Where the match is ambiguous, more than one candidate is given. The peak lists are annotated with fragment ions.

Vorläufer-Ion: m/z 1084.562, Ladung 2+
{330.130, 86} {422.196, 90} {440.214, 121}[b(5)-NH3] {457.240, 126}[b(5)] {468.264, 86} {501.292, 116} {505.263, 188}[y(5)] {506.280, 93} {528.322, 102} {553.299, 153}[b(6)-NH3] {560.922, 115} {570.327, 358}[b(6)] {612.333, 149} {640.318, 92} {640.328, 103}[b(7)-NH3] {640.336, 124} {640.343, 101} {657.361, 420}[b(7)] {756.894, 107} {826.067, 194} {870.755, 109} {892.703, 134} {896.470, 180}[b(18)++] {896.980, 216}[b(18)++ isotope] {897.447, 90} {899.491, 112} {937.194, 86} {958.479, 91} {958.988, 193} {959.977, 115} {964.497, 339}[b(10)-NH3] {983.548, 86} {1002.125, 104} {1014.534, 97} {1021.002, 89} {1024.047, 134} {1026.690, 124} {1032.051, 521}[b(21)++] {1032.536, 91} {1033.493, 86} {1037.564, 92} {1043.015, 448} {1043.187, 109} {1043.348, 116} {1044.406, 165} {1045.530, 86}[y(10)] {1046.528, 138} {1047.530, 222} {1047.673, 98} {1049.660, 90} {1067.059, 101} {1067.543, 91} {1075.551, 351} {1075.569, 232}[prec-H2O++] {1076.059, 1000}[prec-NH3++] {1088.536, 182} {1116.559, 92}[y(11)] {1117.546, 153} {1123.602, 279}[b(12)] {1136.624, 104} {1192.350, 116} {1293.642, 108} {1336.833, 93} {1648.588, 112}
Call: QLGGTLSPNLAAPERSAQTGLS
How sure: very likely, 90%
Calculated monoisotopic mass: 2167.1233 Da
Share of listed intensity explained: 42%
Protein match: Rho guanine nucleotide exchange factor 1 (Arhgef1, Q61210)

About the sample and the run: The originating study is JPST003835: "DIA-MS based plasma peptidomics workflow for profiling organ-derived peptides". organism=Mus musculus. Conditions of this sample: material: kidney; extract: endogenous peptide extract. The samples were not digested with a protease. Measured on timsTOF HT.